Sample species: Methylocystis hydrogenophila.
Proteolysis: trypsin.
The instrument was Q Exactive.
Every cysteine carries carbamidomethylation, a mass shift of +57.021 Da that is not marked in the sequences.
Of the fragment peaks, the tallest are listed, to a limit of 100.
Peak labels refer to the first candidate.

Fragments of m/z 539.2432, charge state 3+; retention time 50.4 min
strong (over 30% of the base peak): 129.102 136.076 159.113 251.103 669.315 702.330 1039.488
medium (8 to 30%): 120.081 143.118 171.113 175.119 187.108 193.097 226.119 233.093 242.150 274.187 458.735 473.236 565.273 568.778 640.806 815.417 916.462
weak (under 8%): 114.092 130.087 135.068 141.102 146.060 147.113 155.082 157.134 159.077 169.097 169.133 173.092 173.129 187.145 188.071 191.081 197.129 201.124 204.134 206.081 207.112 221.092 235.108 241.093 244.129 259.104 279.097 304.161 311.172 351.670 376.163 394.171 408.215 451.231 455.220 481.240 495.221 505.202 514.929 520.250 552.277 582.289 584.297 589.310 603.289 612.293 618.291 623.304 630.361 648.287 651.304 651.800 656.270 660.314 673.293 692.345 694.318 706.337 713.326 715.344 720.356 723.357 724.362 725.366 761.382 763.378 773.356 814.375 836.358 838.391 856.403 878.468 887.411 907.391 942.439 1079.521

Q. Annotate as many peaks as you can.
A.
immonium F 120.081
immonium Y 136.076
y1 175.119
internal YG-CO 193.097
internal YG 221.092
y3(2+) 226.119
a2 251.103
internal GGSG 259.104
b2 279.097
y2 304.161
y5(2+) 351.670
y6(2+) 408.215
y3 451.231
y7(2+) 458.735
y4 565.273
y9(2+) 568.778
y10-H2O(2+) 603.289
y10(2+) 612.293
y11(2+) 640.806
y12-H2O(2+) 660.314
y12(2+) 669.315
y5 702.330
y6 815.417
y7 916.462
y8 1079.521

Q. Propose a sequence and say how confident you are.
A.
1. DYGGSGYTLHNFER - 99%

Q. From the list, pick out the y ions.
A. y1, y2, y3, y4, y5, y6, y7, y8, y9, y10, y11 and y12.

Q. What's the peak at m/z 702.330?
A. Assignment for m/z 702.330: y5, i.e. the last 5 residues (HNFER), charge 1+.

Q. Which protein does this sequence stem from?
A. Beta/gamma crystallin 'Greek key' domain-containing protein (F7D13_02105, A0ABX6EG26, Methylocystis rosea), residues 32 to 45 (other genes whose proteins hold it: 1).